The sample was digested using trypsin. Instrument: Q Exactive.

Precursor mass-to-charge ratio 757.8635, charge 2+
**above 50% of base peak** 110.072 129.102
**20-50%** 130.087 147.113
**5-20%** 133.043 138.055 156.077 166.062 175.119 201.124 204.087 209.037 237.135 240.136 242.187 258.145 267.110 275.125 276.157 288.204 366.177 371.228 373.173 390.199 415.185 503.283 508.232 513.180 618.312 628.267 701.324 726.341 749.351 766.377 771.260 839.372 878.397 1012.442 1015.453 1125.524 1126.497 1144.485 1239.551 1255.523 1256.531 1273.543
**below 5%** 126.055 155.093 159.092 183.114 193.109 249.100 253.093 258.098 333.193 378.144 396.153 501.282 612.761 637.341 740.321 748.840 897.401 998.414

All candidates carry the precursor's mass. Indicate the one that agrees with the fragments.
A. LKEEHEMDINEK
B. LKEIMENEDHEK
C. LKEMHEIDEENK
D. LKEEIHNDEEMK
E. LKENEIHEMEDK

Candidate A.

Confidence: 99%
Peak assignments: 110.072 [imm. H], 129.102 [y1-H2O+], 130.087 [y1-NH3+], 147.113 [y1+], 242.187 [b2+], 249.100 [internal-EH-H2O], 258.145 [y2-H2O+], 267.110 [internal-EH], 276.157 [y2+], 366.177 [y6-H2O++], 371.228 [b3+], 373.173 [y3-NH3+], 378.144 [internal-EEH-H2O], 390.199 [y3+], 396.153 [internal-EEH], 503.283 [y4+], 508.232 [y8++], 513.180 [internal-HEMD], 618.312 [y5+], 628.267 [y10-H2O++], 637.341 [b5+], 701.324 [y11++], 749.351 [y6+], 766.377 [b6+], 878.397 [y7+], 897.401 [b7+], 998.414 [y8-NH3+], 1012.442 [b8+], 1015.453 [y8+], 1125.524 [b9+], 1126.497 [y9-H2O+], 1144.485 [y9+], 1239.551 [b10+], 1255.523 [y10-H2O+], 1256.531 [y10-NH3+], 1273.543 [y10+]